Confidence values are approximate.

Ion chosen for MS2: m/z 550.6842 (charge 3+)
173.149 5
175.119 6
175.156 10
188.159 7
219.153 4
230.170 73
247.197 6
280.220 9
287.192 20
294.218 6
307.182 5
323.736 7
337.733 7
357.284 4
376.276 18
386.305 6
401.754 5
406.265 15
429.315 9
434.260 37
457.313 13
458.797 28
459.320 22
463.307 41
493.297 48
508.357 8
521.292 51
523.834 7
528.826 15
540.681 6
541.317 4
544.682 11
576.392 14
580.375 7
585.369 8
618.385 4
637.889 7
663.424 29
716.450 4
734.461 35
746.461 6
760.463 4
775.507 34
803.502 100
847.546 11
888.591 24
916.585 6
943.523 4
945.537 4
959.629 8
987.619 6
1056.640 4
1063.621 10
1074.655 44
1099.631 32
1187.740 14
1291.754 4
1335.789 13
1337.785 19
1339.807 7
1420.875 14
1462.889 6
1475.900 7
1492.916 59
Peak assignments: 376.276 [y1+ +K(tmt)], 463.307 [y2+ +S], 576.392 [y3+ +L], 663.424 [y4+ +S], 734.461 [y5+ +A], 847.546 [y6+ +I], 1063.621 [y8+ +SE], 294.218 [b1++ +(tmt)-K(tmt)], 337.733 [b2++ +S], 803.502 [b3+ +E], 916.585 [b4+ +I], 458.797 [b4++], 987.619 [b5+ +A], 1074.655 [b6+ +S], 1187.740 [b7+ +L], 637.889 [b8++ +S], 716.450 [y5-H2O+], 1056.640 [b6-H2O+], 528.826 [b6-H2O++], 585.369 [b7-H2O++], 775.507 [a3+], 888.591 [a4+], 959.629 [a5+], 544.682 [precursor-H2O+++], 230.170 [whole tag]
Potential peptides:
1. (tmt)-K(tmt)SEIASLSK(tmt) - 99%
Modifications: a TMT 6/10/11-plex tag on the N-terminus, a TMT 6/10/11-plex tag on K1 and a TMT 6/10/11-plex tag on K9
Calculated mass: 1649.0332 Da
Error: -1.5 ppm
Backbone bonds with an ion: 8 of 8
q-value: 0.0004
Protein's organism: Mus musculus
Measured neutral mass: 1649.031 Da

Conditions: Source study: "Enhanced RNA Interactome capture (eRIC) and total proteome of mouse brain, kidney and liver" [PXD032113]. Origin (species): Mus musculus. Ex vivo enhanced RNA interactome capture (eRIC) was used to define the RNA-bound proteomes of mouse brain, kidney and liver, comparing UV-crosslinked organ cryosections with non-crosslinked controls and with the total proteome input. Recorded for this sample: strain: C57BL/6J; genotype: wild type. Digestion enzyme: trypsin. MS used: Orbitrap Fusion Lumos.